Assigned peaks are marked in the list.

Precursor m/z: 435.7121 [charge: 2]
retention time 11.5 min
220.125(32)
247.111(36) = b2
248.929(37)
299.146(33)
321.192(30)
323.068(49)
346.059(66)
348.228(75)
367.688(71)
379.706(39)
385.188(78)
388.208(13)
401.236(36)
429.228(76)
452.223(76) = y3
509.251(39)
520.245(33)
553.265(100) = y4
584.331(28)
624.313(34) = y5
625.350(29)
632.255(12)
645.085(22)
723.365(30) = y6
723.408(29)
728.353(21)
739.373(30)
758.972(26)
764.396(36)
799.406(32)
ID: M(ox)VATYNR
Conf.: very high
Chemical formula: C36H59N11O12S; Calculated monoisotopic mass: 869.4065 Da; Precursor mass error: +3.6 ppm; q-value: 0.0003; From protein: Small ribosomal subunit protein uS4 (rpsD, Q57DS5); Neutral mass: 869.410 Da

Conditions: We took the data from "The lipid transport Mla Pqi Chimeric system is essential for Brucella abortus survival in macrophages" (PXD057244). The analysed material came from Brucella abortus. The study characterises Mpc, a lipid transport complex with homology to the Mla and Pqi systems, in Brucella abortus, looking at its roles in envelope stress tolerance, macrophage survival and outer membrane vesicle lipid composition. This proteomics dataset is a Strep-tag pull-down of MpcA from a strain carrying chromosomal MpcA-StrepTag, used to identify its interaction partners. Sample details: material: cell lysate; extract: Strep-tag affinity pull-down of MpcA (MagStrep XT beads). Proteolysis: trypsin. The mass spectrometer used for acquisition was timsTOF Pro.